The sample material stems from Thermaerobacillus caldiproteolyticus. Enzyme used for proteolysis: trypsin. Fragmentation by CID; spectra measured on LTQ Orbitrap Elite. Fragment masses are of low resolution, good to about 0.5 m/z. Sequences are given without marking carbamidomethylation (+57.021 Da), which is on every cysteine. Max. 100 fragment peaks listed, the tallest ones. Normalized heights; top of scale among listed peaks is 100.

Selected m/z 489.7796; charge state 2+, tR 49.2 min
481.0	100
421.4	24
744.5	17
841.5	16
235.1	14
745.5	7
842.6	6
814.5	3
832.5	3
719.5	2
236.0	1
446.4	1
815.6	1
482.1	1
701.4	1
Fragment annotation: 446.4 = y3 | 744.5 = y6 | 841.5 = y7 | 421.4 = y7²⁺ | 235.1 = b2 | 832.5 = b7 | 701.4 = b6-H2O | 814.5 = b7-H2O | 481.0 = p-H2O²⁺ | 745.5 = y6+i | 842.6 = y7+i
Assignment: HPGQIWLK - 0.99
Mods: none
Formula: C47H71N13O10
Precursor mass error: -0.0 ppm
Matched intensity: 97%
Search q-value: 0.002
Protein match: 1-pyrroline-5-carboxylate dehydrogenase (rocA, A0A7V9ZA40)
Cleavage: one end was not made by the enzyme
Stretches of unproven order: G3-I5, W6-L7